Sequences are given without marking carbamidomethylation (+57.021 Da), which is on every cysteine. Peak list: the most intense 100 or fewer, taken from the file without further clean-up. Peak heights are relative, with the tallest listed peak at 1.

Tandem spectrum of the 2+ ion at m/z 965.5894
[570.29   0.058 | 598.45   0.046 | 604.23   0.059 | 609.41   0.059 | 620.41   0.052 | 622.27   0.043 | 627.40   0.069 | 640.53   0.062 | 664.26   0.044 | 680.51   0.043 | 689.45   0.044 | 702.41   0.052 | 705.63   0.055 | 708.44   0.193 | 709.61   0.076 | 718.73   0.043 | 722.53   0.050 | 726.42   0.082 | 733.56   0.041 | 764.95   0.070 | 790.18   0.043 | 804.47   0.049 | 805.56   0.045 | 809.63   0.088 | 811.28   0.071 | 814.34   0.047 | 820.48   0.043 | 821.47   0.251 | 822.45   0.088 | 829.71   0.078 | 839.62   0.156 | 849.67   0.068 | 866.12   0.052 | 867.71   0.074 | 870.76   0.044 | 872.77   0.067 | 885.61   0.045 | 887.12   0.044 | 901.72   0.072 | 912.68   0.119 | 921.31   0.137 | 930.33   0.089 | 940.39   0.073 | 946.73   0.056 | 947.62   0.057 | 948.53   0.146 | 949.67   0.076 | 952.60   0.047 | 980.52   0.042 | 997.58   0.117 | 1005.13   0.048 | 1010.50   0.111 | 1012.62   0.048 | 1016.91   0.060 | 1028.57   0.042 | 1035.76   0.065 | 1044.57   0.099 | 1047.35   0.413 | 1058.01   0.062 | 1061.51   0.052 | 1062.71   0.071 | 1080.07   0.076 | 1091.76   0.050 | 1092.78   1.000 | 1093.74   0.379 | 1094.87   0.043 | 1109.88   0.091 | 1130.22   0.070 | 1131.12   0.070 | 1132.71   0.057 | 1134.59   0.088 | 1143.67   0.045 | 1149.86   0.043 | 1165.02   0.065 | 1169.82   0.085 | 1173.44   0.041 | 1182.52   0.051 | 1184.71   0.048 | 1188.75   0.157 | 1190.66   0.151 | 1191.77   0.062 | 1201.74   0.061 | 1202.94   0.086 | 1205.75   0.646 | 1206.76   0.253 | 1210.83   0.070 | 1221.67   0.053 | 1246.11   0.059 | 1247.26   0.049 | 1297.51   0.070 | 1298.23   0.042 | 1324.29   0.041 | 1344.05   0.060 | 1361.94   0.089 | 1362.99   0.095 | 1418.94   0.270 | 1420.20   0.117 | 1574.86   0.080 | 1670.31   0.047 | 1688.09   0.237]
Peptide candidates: unknown
Observed mass: 1929.164 Da

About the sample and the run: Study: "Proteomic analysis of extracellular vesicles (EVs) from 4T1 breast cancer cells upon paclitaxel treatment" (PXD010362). The sample originates from Mus musculus. Sample conditions: strain: 4T1; material: extracellular vesicles; treatment: vehicle (cremophor); time: 72 h; medium: EV-depleted medium with 5% FBS. Data were collected on LTQ Orbitrap Elite. Expect fragment mass errors of up to 0.5 m/z.